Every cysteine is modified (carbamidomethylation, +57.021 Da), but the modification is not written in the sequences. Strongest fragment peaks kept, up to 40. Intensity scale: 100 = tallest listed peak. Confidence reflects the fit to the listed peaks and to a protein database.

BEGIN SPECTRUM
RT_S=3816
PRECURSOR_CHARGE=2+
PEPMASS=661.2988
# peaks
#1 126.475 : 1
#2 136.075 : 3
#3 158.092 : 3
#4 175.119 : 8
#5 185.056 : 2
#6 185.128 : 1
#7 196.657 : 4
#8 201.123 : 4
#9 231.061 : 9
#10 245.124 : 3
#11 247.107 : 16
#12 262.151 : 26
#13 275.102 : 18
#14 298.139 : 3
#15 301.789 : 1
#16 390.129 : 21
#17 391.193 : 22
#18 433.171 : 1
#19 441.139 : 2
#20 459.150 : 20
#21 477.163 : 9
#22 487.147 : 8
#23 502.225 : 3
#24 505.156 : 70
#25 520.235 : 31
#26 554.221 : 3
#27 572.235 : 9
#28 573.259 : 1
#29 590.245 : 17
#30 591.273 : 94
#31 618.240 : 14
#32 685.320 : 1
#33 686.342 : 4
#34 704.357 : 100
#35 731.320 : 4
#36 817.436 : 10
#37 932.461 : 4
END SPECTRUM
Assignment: [-17.0265]-QYDDILAEESR (confidence 0.99)
Modifications: cyclisation to pyroglutamate on the N-terminus; Monoisotopic mass: 1320.5834 Da; Mass error: -0.2 ppm; Cleavages seen: 9 of 10; Stretches of unproven order: Q1-Y2
Assigned peaks:
175.119: y1 +R
262.151: y2 +S
391.193: y3 +E
520.235: y4 +E
591.273: y5 +A
704.357: y6 +L
817.436: y7 +I
932.461: y8 +D
275.102: b2 +[-17.0265]-QY
390.129: b3 +D
505.156: b4 +D
618.240: b5 +I
731.320: b6 +L
158.092: y1-NH3
245.124: y2-NH3
502.225: y4-H2O
573.259: y5-H2O
686.342: y6-H2O
487.147: b4-H2O
247.107: a2
477.163: a4
590.245: a5
185.128: internal LA
231.061: internal DD
136.075: immonium Y

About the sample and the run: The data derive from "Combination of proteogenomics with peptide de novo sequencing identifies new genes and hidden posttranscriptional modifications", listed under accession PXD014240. Species of origin: Sordaria macrospora. Sample details: strain: R19027 (wild type); genotype: wild type; genome: PRJNA391581; material: mycelium; time: 7 days; medium: BMM liquid medium; method: trypsin digestion, pH 8. Protein digestion was performed with trypsin.